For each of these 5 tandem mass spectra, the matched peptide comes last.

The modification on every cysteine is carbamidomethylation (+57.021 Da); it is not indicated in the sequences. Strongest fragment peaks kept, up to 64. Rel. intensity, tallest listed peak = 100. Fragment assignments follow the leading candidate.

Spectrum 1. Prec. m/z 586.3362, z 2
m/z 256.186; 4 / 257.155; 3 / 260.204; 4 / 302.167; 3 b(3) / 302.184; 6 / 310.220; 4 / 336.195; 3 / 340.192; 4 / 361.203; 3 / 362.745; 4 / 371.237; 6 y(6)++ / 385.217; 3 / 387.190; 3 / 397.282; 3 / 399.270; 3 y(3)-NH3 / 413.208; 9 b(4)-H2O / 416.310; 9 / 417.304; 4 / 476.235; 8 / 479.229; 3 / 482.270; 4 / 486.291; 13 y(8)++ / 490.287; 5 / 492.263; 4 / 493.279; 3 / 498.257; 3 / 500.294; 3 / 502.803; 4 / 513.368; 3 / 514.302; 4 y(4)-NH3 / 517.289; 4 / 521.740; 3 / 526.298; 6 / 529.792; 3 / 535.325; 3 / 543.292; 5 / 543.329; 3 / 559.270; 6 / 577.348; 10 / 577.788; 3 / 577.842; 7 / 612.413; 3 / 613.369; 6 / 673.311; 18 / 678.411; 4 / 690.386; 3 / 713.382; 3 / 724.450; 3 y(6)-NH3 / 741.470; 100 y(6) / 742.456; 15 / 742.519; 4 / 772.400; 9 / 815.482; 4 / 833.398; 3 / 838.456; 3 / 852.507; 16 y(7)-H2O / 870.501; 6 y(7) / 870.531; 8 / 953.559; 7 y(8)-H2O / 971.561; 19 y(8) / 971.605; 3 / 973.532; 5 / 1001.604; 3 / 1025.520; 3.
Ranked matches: {"SLTEPIDRLK": "fairly confident"}
Modified residues: none

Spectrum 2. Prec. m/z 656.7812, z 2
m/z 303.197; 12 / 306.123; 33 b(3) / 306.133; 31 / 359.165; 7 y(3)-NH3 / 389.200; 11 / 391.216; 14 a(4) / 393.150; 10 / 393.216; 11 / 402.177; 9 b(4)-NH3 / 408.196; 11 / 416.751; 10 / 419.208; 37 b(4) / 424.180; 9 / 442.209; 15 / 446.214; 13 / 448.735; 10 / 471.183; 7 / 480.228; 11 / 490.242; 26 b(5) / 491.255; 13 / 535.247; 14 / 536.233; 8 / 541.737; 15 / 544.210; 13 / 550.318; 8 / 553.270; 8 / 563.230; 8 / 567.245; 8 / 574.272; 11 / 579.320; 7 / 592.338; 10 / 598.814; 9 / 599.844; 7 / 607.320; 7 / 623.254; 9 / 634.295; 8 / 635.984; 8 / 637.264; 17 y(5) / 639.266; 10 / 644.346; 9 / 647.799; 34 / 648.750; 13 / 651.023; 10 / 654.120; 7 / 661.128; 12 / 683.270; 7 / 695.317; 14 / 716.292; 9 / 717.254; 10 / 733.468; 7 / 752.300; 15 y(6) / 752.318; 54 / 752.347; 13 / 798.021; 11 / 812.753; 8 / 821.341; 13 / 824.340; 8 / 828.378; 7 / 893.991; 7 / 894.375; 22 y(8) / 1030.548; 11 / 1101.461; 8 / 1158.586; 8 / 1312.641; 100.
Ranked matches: {"[Gln->pyro-Glu]-QGHLAADCTNDK": "fairly confident"}
Modified residues: cyclisation to pyroglutamate on the N-terminus

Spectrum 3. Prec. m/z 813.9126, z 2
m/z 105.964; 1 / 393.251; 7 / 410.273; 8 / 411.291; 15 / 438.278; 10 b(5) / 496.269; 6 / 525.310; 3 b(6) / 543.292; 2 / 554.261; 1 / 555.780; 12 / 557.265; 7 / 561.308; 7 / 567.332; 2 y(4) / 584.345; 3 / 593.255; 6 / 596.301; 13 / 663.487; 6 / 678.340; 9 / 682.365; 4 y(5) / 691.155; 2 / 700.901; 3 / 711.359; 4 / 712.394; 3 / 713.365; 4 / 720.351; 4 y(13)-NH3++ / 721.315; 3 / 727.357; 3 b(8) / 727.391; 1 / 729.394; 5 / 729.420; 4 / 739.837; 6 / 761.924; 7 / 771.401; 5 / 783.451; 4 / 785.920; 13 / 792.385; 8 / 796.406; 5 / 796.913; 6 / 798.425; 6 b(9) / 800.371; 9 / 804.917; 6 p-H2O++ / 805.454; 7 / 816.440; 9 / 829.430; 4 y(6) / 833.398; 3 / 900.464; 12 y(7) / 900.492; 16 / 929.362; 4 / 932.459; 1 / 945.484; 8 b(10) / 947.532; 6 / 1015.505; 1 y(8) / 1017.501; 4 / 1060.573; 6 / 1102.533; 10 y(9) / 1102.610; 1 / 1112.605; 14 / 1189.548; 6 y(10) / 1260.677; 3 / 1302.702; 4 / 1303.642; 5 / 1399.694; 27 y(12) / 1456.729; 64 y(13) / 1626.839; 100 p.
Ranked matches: {"GLGPLSSDAFDTYKR": "confident"}
Modified residues: none

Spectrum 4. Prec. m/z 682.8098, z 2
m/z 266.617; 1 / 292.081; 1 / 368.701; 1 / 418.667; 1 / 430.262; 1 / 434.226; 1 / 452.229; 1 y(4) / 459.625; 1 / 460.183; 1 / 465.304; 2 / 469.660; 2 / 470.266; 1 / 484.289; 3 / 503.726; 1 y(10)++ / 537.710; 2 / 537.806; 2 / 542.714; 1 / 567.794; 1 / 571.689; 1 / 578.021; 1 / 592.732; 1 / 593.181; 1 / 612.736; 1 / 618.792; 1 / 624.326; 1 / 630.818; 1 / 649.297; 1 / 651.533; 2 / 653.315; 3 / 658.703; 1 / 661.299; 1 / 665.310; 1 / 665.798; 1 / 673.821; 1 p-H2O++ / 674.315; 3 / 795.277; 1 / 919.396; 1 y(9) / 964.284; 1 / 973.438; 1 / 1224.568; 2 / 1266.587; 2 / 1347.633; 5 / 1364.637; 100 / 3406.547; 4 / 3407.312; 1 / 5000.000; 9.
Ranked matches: {"KTESEHGSGYGGR": "fairly confident"}
Modified residues: none

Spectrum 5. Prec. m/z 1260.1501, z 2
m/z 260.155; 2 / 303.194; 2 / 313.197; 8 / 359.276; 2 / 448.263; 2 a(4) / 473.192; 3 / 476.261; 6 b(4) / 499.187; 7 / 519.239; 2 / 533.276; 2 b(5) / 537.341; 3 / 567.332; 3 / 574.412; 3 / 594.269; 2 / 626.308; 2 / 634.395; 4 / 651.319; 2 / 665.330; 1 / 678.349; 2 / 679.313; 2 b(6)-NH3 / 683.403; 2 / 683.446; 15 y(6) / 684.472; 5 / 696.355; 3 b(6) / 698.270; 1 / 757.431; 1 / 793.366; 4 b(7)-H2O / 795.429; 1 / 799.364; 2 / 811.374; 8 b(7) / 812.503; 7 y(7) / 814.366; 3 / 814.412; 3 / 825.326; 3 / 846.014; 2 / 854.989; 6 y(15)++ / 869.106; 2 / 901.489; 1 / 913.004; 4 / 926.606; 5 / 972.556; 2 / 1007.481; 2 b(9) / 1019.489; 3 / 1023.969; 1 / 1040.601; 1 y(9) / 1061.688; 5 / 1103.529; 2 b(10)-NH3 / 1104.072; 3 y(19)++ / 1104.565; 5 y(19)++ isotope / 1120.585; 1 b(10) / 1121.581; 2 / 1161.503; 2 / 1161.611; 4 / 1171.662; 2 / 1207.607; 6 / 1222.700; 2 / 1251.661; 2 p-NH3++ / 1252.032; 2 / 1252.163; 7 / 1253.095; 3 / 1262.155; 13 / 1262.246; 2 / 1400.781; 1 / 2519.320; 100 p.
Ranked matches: {"QALYGYDPVLTEEDLEPNIIVK": "fairly confident"}
Modified residues: none

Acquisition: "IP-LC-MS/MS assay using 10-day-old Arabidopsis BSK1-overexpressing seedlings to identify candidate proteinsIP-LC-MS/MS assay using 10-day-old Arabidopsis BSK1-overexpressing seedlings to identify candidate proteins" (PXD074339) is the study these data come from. Sample species: Arabidopsis thaliana. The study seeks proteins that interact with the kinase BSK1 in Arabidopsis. Recorded for this sample: material: seedlings; time: 10 days; extract: anti-GFP immunoprecipitation. Proteolysis: trypsin. Note that the data were acquired on timsTOF Pro with CID fragmentation.